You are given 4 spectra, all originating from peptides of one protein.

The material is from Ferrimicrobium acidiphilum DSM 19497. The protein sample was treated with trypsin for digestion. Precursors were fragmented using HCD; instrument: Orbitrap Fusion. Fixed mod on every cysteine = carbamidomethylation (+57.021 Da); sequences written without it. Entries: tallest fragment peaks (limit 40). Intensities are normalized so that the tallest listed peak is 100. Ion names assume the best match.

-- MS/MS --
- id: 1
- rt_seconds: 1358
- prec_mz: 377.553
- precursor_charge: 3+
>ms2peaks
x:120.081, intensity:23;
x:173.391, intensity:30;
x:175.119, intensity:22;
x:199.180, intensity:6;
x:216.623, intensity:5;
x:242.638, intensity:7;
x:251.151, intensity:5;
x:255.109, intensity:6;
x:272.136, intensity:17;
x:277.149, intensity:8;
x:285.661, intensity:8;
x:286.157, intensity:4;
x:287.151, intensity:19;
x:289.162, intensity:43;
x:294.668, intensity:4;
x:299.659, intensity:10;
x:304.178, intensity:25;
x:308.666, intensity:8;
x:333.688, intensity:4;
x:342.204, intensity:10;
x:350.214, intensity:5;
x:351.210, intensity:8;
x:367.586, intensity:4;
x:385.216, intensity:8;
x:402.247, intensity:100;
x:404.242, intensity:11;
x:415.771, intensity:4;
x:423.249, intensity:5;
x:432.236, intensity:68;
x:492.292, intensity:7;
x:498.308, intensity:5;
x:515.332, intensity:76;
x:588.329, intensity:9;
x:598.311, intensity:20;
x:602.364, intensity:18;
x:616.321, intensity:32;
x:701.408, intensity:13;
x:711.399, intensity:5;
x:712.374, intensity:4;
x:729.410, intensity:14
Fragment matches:
y1+: 175.119
y2+: 289.162
y3+: 402.247
y4+: 515.332
y5+: 602.364
y6++: 350.214
y8++: 492.292
b2+: 304.178
b3+: 432.236
b3++: 216.623
b5+: 616.321
b5++: 308.666
b6+: 729.410
y2-NH3+: 272.136
y3-NH3+: 385.216
y4-NH3+: 498.308
b2-NH3+: 287.151
b5-H2O+: 598.311
b5-H2O++: 299.659
b6-H2O+: 711.399
b6-NH3+: 712.374
a3+: 404.242
a5+: 588.329
a6+: 701.408
F immonium: 120.081
Putative peptide: FRQPSLINR
ID confidence: 99%

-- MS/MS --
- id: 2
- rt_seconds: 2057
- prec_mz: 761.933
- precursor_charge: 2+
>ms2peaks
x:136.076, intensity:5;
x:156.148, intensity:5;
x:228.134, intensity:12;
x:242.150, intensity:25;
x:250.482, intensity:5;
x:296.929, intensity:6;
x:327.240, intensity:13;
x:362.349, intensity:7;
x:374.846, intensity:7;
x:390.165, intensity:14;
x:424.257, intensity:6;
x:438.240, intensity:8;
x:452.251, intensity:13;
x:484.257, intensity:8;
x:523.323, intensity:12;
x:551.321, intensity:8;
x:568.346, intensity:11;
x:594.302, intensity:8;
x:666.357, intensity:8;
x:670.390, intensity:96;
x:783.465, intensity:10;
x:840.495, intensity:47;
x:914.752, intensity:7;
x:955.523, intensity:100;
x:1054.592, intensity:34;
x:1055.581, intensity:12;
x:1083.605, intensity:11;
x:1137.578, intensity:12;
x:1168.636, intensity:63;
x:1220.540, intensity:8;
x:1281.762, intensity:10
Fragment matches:
y6+: 670.390
y8+: 840.495
y9+: 955.523
y10+: 1054.592
y11+: 1168.636
b3+: 242.150
b6+: 568.346
b5-NH3+: 452.251
b6-NH3+: 551.321
internal LN: 228.134
Putative peptide: LGALNVDGLPSTRPI
ID confidence: 99%

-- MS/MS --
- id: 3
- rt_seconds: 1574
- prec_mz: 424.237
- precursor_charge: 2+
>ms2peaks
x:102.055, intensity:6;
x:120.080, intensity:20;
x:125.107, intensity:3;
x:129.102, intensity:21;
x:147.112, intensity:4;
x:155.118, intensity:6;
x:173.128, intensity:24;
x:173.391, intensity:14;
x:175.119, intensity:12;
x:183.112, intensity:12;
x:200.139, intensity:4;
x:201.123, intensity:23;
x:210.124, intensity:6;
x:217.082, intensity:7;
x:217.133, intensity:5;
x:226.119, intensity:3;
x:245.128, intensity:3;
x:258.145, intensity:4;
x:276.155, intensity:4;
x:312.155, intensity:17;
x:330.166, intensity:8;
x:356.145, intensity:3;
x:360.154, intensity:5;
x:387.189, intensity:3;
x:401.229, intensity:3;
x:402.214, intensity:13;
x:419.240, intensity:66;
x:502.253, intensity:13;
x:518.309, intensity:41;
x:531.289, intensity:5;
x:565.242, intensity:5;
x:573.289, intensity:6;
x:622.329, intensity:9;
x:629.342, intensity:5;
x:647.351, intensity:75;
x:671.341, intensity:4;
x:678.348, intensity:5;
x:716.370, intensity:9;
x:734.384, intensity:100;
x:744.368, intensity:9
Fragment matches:
y1+: 175.119
y3+: 419.240
y4+: 518.309
y5+: 647.351
y6+: 734.384
b2+: 201.123
b3+: 330.166
y3-H2O+: 401.229
y3-NH3+: 402.214
y6-H2O+: 716.370
b2-H2O+: 183.112
b3-H2O+: 312.155
a2+: 173.128
internal SQ[Deamidated]: 217.082
internal PF-CO: 217.133
internal PF: 245.128
F immonium: 120.080
Putative peptide: LSQ[Deamidated]VPFR
ID confidence: 99%

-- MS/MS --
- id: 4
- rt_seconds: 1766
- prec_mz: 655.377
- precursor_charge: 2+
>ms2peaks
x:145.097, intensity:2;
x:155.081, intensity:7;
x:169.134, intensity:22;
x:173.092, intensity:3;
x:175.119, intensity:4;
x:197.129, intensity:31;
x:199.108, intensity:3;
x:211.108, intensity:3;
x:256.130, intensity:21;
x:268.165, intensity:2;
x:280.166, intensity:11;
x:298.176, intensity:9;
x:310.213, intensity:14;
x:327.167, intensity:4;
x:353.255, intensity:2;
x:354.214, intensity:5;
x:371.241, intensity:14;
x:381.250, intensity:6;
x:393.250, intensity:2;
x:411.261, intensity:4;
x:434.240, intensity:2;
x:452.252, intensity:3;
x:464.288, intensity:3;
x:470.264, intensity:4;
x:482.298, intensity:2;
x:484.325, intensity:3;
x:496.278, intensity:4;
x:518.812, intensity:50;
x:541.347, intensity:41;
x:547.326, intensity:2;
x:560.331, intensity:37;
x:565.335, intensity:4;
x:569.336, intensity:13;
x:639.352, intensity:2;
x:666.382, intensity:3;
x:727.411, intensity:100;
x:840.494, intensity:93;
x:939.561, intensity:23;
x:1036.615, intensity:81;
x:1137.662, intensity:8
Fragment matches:
y1+: 175.119
y3+: 371.241
y4+: 484.325
y5+: 541.347
y7+: 727.411
y8+: 840.494
y9+: 939.561
y10+: 1036.615
y10++: 518.812
y11+: 1137.662
y11++: 569.336
b2+: 173.092
b5+: 470.264
y3-NH3+: 354.214
y6-NH3+: 639.352
y11-H2O++: 560.331
b2-H2O+: 155.081
b3-H2O+: 256.130
b5-H2O+: 452.252
b6-H2O+: 565.335
a2+: 145.097
internal PV-CO: 169.134
internal PV: 197.129
internal TP: 199.108
internal GIP: 268.165
internal TPV-H2O: 280.166
internal TPV: 298.176
internal PVI: 310.213
internal PVIA: 381.250
internal TPVI: 411.261
internal PVIAN[Deamidated]: 496.278
Putative peptide: ATTPVIAN[Deamidated]GIPVR
ID confidence: 99%

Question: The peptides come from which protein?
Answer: Aminopeptidase (pepN, A0A0D8FXE1).

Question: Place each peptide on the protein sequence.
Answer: ATTPVIANGIPVR (204-216), LGALNVDGLPSTRPI (353-367), LSQVPFR (465-471), FRQPSLINR (724-732).

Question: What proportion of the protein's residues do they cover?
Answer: Covered residues: 44/847 (5%).